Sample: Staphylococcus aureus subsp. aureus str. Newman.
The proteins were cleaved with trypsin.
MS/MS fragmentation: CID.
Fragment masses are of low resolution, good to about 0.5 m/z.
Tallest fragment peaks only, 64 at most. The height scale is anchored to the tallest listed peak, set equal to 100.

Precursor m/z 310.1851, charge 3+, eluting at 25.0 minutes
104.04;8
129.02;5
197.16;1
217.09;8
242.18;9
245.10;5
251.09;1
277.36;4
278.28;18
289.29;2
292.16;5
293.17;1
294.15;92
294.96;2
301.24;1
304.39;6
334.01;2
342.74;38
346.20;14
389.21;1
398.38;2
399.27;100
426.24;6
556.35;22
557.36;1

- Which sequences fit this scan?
  MLKPIGNR, probability 99%

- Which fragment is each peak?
  104.04: imm M
217.09: a2
245.10: b2
289.29: y2
292.16: b5++
304.39: p-H2O+++
342.74: y6++
346.20: y3
399.27: y7++
556.35: y5
557.36: y5 isotope

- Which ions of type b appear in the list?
  b2 and b5.

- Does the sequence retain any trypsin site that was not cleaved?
  None were missed.

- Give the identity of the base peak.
  The signal at m/z 399.27 is annotated y7++: the last 7 residues (LKPIGNR), charge 2+.